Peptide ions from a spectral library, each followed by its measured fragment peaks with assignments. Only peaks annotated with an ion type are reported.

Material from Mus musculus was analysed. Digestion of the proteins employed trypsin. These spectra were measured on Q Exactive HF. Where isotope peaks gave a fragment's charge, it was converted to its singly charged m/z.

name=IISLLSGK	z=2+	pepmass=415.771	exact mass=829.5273
m/e;RelativeIntensity;ion
147.113;13;y1
173.128;11;internal IS-CO
186.124;4;y2-H2O
199.180;54;a2
201.123;18;internal IS
204.134;9;y2
227.176;10;b2
291.166;37;y3
296.197;3;b3-H2O
314.207;9;b3
404.250;19;y4
517.335;5;y5
586.356;1;y6-H2O
604.366;100;y6
699.433;2;y7-H2O
717.449;21;y7
$$$$
Estimated confidence: confident

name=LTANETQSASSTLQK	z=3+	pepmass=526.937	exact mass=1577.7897
m/e;RelativeIntensity;ion
147.113;14;y1
159.076;8;internal SA
187.144;50;a2
197.129;10;b2-H2O
215.139;7;b2
242.151;16;internal LQ
244.093;10;internal NE
269.123;8;internal TAN-H2O
287.135;8;internal TAN
529.263;10;b5
576.336;20;y5
663.367;100;y6
734.404;35;y7
821.436;52;y8
$$$$
Estimated confidence: confident

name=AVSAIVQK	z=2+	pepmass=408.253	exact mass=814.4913
m/e;RelativeIntensity;ion
143.118;75;a2
147.113;8;y1
159.077;2;internal SA
171.113;20;b2
228.134;7;internal VQ
240.135;7;b3-H2O
244.166;4;y4++
257.161;8;y2-H2O
258.145;18;b3
272.161;24;internal SAI
275.172;16;y2
311.170;1;b4-H2O
341.219;2;internal IVQ
357.213;1;y3-NH3
364.221;1;y7-NH3++
371.229;8;internal VSAI
374.240;21;y3
487.324;13;y4
558.362;9;y5
628.368;1;y6-NH3
645.394;100;y6
$$$$
Estimated confidence: confident

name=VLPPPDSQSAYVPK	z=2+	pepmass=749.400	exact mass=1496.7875
m/e;RelativeIntensity;ion
147.113;3;y1
185.165;5;a2
195.113;2;internal PP
213.160;4;b2
226.155;3;y2-H2O
244.165;27;y2
343.234;1;y3
407.193;2;internal PPPD
879.455;2;y8
1091.537;18;y10
1188.590;50;y11
1285.642;100;y12
$$$$
Estimated confidence: confident

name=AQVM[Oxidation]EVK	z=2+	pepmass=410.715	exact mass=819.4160
m/e;RelativeIntensity;ion
147.113;18;y1
172.109;2;a2
183.077;38;b2-NH3
200.103;47;b2
201.123;2;internal EV-CO
211.108;2;internal EV-H2O
229.119;3;internal EV
246.181;26;y2
247.111;8;internal VM[Oxidation]
277.085;3;internal M[Oxidation]E
357.214;8;y3-H2O
358.144;7;internal VM[Oxidation]E-H2O
375.201;5;y6++
375.224;11;y3
376.154;23;internal VM[Oxidation]E
458.261;11;y4-CH4SO
522.258;23;y4
557.330;47;y5-CH4SO
621.328;100;y5
731.377;24;y6-H2O
732.361;17;y6-NH3
$$$$
Estimated confidence: confident

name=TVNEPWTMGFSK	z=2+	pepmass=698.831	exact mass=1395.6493
m/e;RelativeIntensity;ion
147.113;4;y1
173.128;56;a2
201.123;19;b2
205.097;2;internal GF
216.098;6;internal NE-CO
226.082;10;internal NE-H2O
234.144;6;y2
244.092;14;internal NE
256.145;3;internal PW-CO
284.139;4;internal PW
315.166;13;b3
381.214;1;y3
385.187;3;internal PWT
427.182;2;b4-NH3
438.234;8;y4
444.208;5;b4
569.275;10;y5
670.321;15;y6
856.401;6;y7
953.454;100;y8
1064.483;3;y9-H2O
1082.493;8;y9
1179.515;4;y10-NH3
1196.541;36;y10
$$$$
Estimated confidence: confident